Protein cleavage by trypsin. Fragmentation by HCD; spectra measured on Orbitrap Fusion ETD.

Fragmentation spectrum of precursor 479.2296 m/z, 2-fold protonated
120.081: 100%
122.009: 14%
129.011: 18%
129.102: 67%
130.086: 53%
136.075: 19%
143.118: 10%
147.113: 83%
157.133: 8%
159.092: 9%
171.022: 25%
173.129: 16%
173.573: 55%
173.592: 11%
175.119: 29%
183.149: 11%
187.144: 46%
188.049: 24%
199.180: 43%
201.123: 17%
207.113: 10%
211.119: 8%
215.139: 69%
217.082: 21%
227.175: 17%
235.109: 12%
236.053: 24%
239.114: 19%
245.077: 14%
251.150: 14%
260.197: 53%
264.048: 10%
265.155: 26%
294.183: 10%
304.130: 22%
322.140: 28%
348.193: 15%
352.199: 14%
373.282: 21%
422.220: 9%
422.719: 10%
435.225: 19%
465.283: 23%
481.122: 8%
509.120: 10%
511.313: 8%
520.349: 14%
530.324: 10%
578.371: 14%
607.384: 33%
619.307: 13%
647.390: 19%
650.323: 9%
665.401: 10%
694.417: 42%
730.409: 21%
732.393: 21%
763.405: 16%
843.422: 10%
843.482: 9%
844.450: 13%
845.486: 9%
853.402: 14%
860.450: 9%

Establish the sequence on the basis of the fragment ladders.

The neutral mass of the precursor (m/z 479.2296, 2+) is 956.445 Da.

y series, C-terminal residue first, counted from water plus a proton (19.018):
y1 147.113: +128.095 = K
y2 260.197: +113.084 = L/I
y3 373.282: +113.085 = L/I
y4 520.349: +147.067 = F
y5 607.384: +87.035 = S
y6 694.417: +87.033 = S
y7 843.422: +149.005 = C(+45.99)
Step from the last y ion to MH+: 114.03 = N

The spectrum is assigned to NC[Methylthio]SSFLIK, calculated mass 956.446 Da. The ladders do not distinguish L from I.

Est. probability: 0.99
Assignments:
120.08	imm F
147.11	y1
129.10	y1-H2O
260.20	y2
130.09	y1-NH3
694.42	y6
607.38	y5
322.14	internal SSF
236.05	a2
304.13	internal SSF-H2O
373.28	y3
435.23	internal SSFL
348.19	internal SFL
520.35	y4
843.42	y7
264.05	b2